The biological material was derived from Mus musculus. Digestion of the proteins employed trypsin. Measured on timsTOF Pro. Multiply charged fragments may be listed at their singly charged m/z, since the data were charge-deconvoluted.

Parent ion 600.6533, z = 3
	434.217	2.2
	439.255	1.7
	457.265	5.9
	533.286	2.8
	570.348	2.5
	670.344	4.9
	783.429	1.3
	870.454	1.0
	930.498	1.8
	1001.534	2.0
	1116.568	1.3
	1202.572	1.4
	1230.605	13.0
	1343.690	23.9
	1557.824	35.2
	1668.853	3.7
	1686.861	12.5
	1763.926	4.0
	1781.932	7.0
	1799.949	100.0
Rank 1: LEK[+86.0368]INDAFLHVMQR, 90%
Monoisotopic mass: 1798.9400 Da; Precursor error: -1.1 ppm; Matched intensity: 95%; Bond coverage: 11 of 13
Fragment annotation:
434.22 y3
533.29 y4
670.34 y5
783.43 y6
930.50 y7
1001.53 y8
1116.57 y9
1230.61 y10
1343.69 y11
1557.82 y12
1686.86 y13
457.27 b3
570.35 b4
870.45 b7
1668.85 y13-H2O
439.26 b3-H2O
1799.95 parent